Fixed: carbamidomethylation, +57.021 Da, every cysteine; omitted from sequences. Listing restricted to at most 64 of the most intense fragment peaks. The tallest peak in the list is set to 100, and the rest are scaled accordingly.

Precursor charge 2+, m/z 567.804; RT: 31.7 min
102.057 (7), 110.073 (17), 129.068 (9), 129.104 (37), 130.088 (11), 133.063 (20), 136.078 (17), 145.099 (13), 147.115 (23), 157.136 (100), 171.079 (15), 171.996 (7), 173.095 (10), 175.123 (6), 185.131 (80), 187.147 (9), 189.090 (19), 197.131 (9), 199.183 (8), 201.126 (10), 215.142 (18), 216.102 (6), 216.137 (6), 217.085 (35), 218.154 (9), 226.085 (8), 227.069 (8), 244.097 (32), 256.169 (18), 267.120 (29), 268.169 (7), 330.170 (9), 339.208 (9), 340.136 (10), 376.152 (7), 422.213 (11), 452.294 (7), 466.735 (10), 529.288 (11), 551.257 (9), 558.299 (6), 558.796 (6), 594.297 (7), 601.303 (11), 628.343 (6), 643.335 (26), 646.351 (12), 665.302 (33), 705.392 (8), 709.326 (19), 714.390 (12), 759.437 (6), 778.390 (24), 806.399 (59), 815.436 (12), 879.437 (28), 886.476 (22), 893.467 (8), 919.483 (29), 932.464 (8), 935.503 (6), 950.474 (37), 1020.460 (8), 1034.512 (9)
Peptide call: ALATLNEM[Oxidation]QK 0.99
Molecular formula: C47H83N13O17S
Matched intensity: 47%
Source protein: DNA polymerase III PolC-type (polC, A0A1D2JQL0)
Residues the ladder does not order: A1-L2, M8-Q9
Fragment assignments: [(147.115, "y1"), (422.213, "y3"), (551.257, "y4"), (665.302, "y5"), (778.390, "y6"), (879.437, "y7"), (950.474, "y8"), (185.131, "b2"), (256.169, "b3"), (129.104, "y1-H2O"), (130.088, "y1-NH3"), (601.303, "y5-CH4SO"), (714.390, "y6-CH4SO"), (815.436, "y7-CH4SO"), (886.476, "y8-CH4SO"), (932.464, "y8-H2O"), (466.735, "y8-H2O²⁺"), (339.208, "b4-H2O"), (452.294, "b5-H2O"), (157.136, "a2"), (558.796, "precursor-H2O²⁺"), (102.057, "imm. E")]

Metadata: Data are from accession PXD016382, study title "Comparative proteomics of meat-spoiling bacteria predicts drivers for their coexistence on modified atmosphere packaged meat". Sample conditions: material: bacterial cells; medium: meat simulation medium; time: exponential growth phase. Digested with trypsin. For these measurements the instrument was Q Exactive HF-X and fragmentation was done by HCD.